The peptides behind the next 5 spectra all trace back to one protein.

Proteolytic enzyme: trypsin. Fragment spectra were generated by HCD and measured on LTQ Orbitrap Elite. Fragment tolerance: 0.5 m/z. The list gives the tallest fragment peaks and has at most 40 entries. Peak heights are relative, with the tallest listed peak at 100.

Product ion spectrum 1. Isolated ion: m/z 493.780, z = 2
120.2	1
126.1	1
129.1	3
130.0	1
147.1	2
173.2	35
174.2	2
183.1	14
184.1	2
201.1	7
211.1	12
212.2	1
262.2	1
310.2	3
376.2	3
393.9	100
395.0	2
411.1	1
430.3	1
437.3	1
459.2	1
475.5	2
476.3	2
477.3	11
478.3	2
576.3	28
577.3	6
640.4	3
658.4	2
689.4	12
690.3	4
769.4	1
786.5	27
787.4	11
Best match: SLPLVTNDK 99%
What each peak is:
120.2	1	?
126.1	1	?
129.1	3	y1-H2O
130.0	1	?
147.1	2	y1
173.2	35	a2
174.2	2	?
183.1	14	b2-H2O
184.1	2	?
201.1	7	b2
211.1	12	?
212.2	1	?
262.2	1	y2
310.2	3	?
376.2	3	y3
393.9	100	y7^2
395.0	2	?
411.1	1	?
430.3	1	?
437.3	1	?
459.2	1	?
475.5	2	?
476.3	2	?
477.3	11	y4
478.3	2	y4 isotope
576.3	28	y5
577.3	6	y5 isotope
640.4	3	?
658.4	2	?
689.4	12	y6
690.3	4	y6 isotope
769.4	1	?
786.5	27	y7
787.4	11	y7 isotope

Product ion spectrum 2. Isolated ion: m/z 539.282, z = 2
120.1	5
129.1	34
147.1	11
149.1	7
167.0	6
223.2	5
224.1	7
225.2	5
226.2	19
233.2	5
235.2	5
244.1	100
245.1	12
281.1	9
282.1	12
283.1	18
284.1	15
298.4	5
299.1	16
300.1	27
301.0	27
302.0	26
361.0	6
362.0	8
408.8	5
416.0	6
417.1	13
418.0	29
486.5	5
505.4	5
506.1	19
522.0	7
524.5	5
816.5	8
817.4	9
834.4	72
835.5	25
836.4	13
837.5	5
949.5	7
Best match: KLFNTDDPK 99%
What each peak is:
120.1	5	immonium F
129.1	34	y1-H2O
147.1	11	y1
149.1	7	?
167.0	6	?
223.2	5	?
224.1	7	b2-H2O
225.2	5	?
226.2	19	y2-H2O
233.2	5	?
235.2	5	?
244.1	100	y2
245.1	12	?
281.1	9	?
282.1	12	?
283.1	18	?
284.1	15	?
298.4	5	?
299.1	16	?
300.1	27	?
301.0	27	?
302.0	26	?
361.0	6	?
362.0	8	?
408.8	5	?
416.0	6	?
417.1	13	?
418.0	29	?
486.5	5	?
505.4	5	?
506.1	19	?
522.0	7	?
524.5	5	?
816.5	8	b7-H2O
817.4	9	b7-NH3
834.4	72	b7
835.5	25	b7 isotope
836.4	13	y7
837.5	5	y7 isotope
949.5	7	y8

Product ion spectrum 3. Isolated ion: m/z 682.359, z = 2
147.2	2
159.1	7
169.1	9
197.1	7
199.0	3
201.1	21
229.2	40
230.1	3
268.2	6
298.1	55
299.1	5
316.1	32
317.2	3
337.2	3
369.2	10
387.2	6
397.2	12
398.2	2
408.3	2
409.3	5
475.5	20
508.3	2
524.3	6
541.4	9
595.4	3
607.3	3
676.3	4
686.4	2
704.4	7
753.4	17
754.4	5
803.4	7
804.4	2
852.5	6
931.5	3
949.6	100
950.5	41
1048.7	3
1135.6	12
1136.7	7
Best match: VESVPVASADYVK 99%
What each peak is:
147.2	2	y1
159.1	7	?
169.1	9	?
197.1	7	?
199.0	3	?
201.1	21	a2
229.2	40	b2
230.1	3	?
268.2	6	?
298.1	55	b3-H2O
299.1	5	?
316.1	32	b3
317.2	3	?
337.2	3	?
369.2	10	?
387.2	6	a4
397.2	12	b4-H2O
398.2	2	?
408.3	2	?
409.3	5	y3
475.5	20	y9^2
508.3	2	?
524.3	6	y4
541.4	9	?
595.4	3	y5
607.3	3	?
676.3	4	?
686.4	2	?
704.4	7	?
753.4	17	y7
754.4	5	y7 isotope
803.4	7	?
804.4	2	?
852.5	6	y8
931.5	3	y9-H2O
949.6	100	y9
950.5	41	y9 isotope
1048.7	3	y10
1135.6	12	y11
1136.7	7	y11 isotope

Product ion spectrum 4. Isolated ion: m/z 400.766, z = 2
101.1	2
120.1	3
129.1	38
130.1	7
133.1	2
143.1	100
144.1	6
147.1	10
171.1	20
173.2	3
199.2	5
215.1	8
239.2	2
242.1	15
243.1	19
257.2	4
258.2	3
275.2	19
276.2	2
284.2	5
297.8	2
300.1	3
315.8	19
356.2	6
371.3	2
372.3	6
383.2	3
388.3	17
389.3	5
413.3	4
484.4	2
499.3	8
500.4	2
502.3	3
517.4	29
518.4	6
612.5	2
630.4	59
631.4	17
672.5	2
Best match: GLLEIKK 99%
What each peak is:
101.1	2	?
120.1	3	?
129.1	38	y1-H2O
130.1	7	?
133.1	2	?
143.1	100	a2
144.1	6	?
147.1	10	y1
171.1	20	b2
173.2	3	?
199.2	5	?
215.1	8	?
239.2	2	?
242.1	15	?
243.1	19	?
257.2	4	y2-H2O
258.2	3	?
275.2	19	y2
276.2	2	?
284.2	5	b3
297.8	2	?
300.1	3	?
315.8	19	y5^2
356.2	6	?
371.3	2	y3-NH3
372.3	6	y6^2
383.2	3	?
388.3	17	y3
389.3	5	y3 isotope
413.3	4	b4
484.4	2	?
499.3	8	y4-H2O
500.4	2	?
502.3	3	?
517.4	29	y4
518.4	6	y4 isotope
612.5	2	?
630.4	59	y5
631.4	17	y5 isotope
672.5	2	?

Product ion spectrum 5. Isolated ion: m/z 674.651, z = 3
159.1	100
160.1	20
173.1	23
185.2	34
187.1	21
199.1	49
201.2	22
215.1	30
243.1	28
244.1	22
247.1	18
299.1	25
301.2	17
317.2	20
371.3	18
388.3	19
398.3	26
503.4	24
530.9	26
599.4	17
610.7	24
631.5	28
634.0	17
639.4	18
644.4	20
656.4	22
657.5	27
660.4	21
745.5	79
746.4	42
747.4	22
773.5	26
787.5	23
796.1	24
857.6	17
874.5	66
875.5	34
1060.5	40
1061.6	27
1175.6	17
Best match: ASGTVVM[Oxidation]WNWENQDQLK 99%
What each peak is:
159.1	100	?
160.1	20	?
173.1	23	?
185.2	34	?
187.1	21	?
199.1	49	?
201.2	22	?
215.1	30	?
243.1	28	?
244.1	22	?
247.1	18	?
299.1	25	b4-H2O
301.2	17	?
317.2	20	b4
371.3	18	y3-NH3
388.3	19	y3
398.3	26	b5-H2O
503.4	24	y4
530.9	26	y8^2
599.4	17	?
610.7	24	?
631.5	28	y5
634.0	17	?
639.4	18	b11^2
644.4	20	b7-H2O
656.4	22	?
657.5	27	?
660.4	21	?
745.5	79	y6
746.4	42	y6 isotope
747.4	22	?
773.5	26	?
787.5	23	?
796.1	24	?
857.6	17	?
874.5	66	y7
875.5	34	y7 isotope
1060.5	40	y8
1061.6	27	y8 isotope
1175.6	17	?

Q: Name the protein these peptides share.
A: Extracellular solute-binding protein family 1 (Ccel_2112, B8I424, Ruminiclostridium cellulolyticum).

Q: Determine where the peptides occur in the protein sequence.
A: ASGTVVMWNWENQDQLK (59-75), VESVPVASADYVK (90-102), SLPLVTNDK (153-161), KLFNTDDPK (185-193), GLLEIKK (420-426).

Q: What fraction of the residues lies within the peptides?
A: They cover 55 of 449 residues (12%).